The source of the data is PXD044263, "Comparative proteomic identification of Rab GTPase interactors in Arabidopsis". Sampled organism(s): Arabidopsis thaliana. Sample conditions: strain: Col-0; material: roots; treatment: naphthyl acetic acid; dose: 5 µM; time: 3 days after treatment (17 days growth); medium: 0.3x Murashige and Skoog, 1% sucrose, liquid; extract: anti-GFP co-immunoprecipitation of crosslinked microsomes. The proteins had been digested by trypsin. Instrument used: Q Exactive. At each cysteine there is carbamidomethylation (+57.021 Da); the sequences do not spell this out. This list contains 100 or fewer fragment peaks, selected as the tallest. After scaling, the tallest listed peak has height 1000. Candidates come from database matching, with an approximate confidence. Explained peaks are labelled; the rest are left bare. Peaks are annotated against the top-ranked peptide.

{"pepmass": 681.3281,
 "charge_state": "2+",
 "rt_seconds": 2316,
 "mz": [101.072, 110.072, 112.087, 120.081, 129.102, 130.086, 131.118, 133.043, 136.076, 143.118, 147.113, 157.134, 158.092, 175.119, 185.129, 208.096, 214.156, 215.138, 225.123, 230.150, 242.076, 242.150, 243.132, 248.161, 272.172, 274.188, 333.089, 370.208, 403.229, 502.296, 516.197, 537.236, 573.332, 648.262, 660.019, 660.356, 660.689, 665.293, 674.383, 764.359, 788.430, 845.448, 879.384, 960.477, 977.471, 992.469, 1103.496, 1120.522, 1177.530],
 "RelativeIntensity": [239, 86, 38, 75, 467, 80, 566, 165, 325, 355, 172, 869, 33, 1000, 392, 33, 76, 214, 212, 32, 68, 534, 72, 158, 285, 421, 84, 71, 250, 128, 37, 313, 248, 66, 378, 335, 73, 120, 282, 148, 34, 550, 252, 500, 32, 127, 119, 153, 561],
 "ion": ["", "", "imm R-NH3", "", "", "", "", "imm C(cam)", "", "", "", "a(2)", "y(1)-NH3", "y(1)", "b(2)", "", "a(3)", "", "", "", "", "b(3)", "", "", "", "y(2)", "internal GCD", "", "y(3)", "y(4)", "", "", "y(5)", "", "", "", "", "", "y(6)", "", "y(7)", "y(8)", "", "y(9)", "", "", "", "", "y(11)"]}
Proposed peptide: ALGCDGNTAVEVR
Probability: 99%
Molecular formula: C54H92N18O21S; Monoisotopic mass: 1360.6405 Da; Error: +0.8 ppm; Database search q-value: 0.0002